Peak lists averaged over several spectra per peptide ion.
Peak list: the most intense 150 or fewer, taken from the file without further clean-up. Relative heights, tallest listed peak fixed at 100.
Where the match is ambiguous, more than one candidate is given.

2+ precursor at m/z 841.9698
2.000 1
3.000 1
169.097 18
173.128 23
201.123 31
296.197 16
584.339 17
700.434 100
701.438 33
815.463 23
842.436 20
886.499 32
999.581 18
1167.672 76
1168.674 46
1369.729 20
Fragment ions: 169.097 (internal PA), 173.128 (a2), 201.123 (b2), 296.197 (b3-H2O), 584.339 (y11^2), 700.434 (y6), 701.438 (y6 M+1), 815.463 (y7), 886.499 (y8), 999.581 (y9), 1167.672 (y11), 1168.674 (y11 M+1), 1369.729 (y13)
Best hit: ISIN[Deamidated]SPALADPTLITR
Estimated confidence: 0.90
Lower-ranked matches: none in contention
PTMs: deamidation on N4; Chemical formula: C74H127N19O25; Calculated mass: 1681.9251 Da; Matched intensity: 96%; Stretches of unproven order: I1-S2, N4-S5, P6-A7, P11-R16

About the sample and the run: Biological source: Escherichia coli. The data were collected using HCD fragmentation.